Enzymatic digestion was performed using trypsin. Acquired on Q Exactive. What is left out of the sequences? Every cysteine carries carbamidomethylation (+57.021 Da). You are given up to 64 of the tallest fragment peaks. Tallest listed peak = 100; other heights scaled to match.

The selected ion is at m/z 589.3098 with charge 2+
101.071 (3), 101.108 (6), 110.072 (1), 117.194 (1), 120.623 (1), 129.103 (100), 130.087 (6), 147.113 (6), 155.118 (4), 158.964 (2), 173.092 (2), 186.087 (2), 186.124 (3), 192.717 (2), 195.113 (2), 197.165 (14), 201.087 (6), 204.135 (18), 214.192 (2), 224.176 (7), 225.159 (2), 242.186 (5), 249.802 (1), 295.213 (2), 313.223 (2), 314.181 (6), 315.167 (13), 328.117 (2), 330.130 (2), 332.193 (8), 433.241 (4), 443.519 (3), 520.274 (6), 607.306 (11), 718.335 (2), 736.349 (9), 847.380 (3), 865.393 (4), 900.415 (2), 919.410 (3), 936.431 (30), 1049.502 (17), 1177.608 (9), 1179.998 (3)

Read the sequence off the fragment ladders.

Precursor m/z 589.3098, charge 2+, neutral mass 1176.605 Da.

y ions, from the C-terminus, starting at water plus a proton (19.018):
y1 147.113: +128.095 = K
y2 204.135: +57.022 = G
y3 332.193: +128.058 = Q
y4 433.241: +101.048 = T
y5 520.274: +87.033 = S
y6 607.306: +87.032 = S
y7 736.349: +129.043 = E
y8 865.393: +129.044 = E
y9 936.431: +71.038 = A
y10 1049.502: +113.071 = L/I
Beyond the last y ion, up to the whole peptide (MH+): 128.11 = K

b series | from N-terminus | start H+ (1.007):
b2 242.186: +241.179 = a gap consistent with K + L/I
b3 313.223: +71.037 = A

So the match is KLAEESSTQGK, and its mass works out to 1176.599 Da. The masses do not tell L from I, so that choice is not read from the ladders.

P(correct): 0.99
Peak annotations:
101.07 → Q immonium
101.11 → a1
129.10 → y1-H2O
130.09 → y1-NH3
147.11 → y1
173.09 → internal-AE-CO
186.09 → internal-QG
186.12 → y2-H2O
201.09 → internal-AE
204.14 → y2
214.19 → a2
224.18 → b2-H2O
225.16 → b2-NH3
242.19 → b2
295.21 → b3-H2O
313.22 → b3
314.18 → y3-H2O
315.17 → y3-NH3
330.13 → internal-AEE
332.19 → y3
433.24 → y4
520.27 → y5
607.31 → y6
718.34 → y7-H2O
736.35 → y7
847.38 → y8-H2O
865.39 → y8
919.41 → y9-NH3
936.43 → y9
1049.50 → y10
1177.61 → prec